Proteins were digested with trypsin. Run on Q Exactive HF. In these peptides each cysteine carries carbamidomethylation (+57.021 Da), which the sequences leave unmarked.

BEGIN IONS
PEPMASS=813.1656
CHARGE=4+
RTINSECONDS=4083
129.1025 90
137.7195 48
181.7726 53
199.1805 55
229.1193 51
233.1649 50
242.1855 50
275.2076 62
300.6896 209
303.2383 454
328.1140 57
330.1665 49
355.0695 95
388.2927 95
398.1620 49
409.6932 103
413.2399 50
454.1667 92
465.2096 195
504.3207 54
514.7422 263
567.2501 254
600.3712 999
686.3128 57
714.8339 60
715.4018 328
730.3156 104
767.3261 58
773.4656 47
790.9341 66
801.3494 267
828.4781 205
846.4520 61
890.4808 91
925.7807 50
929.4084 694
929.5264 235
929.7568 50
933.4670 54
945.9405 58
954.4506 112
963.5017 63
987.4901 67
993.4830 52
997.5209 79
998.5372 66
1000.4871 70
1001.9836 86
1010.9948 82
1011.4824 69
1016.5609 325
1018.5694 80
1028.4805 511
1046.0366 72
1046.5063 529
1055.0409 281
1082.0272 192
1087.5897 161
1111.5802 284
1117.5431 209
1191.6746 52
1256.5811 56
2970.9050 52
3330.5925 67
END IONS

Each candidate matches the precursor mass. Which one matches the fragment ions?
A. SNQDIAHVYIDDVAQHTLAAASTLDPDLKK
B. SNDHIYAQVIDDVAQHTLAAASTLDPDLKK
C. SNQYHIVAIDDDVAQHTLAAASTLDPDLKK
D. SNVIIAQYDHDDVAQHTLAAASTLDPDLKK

B = SNDHIYAQVIDDVAQHTLAAASTLDPDLKK.

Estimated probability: 99%
Peak assignments: 129.10 y1-H2O, 229.12 int(ID), 242.19 int(LK), 275.21 y2, 300.69 y5^2, 328.11 int(DPD), 330.17 int(TLD), 388.29 y3, 454.17 b4, 465.21 b8^2, 514.74 b9^2, 567.25 b5, 600.37 y5, 686.31 b12^2, 715.40 y6, 730.32 b6, 790.93 y15^2, 801.35 b7, 828.48 y7, 846.45 y16-NH3^2, 890.48 y17^2, 929.41 b8, 929.53 y8, 945.94 b17-NH3^2, 954.45 b17^2, 997.52 y19^2, 998.54 y9-H2O, 1000.49 a9, 1001.98 b18-H2O^2, 1010.99 b18^2, 1016.56 y9, 1028.48 b9, 1046.04 y20-H2O^2, 1046.51 b19^2, 1055.04 y20^2, 1082.03 b20^2, 1087.59 y10, 1111.58 y21^2, 1117.54 b21^2, 1256.58 b11